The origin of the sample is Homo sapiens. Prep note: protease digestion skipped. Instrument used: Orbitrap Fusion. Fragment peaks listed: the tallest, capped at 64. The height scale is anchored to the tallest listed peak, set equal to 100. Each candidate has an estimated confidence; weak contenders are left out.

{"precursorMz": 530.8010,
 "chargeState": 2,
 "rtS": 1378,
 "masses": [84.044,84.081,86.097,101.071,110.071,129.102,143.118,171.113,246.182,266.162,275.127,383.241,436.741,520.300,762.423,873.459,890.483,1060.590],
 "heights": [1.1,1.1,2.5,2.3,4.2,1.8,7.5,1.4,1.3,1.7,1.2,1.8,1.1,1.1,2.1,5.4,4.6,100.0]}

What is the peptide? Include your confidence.
GIQEIHHKV
Confidence: secure

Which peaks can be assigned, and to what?
84.04 = Imm-E-H2O, 84.08 = Imm-K-NH3, 86.10 = Imm-L/I, 101.07 = Imm-Q, 110.07 = Imm-H, 143.12 = a2, 171.11 = b2, 246.18 = y2, 383.24 = y3, 436.74 = y7-H2O++, 520.30 = y4, 762.42 = y6, 873.46 = y7-NH3, 890.48 = y7, 1060.59 = p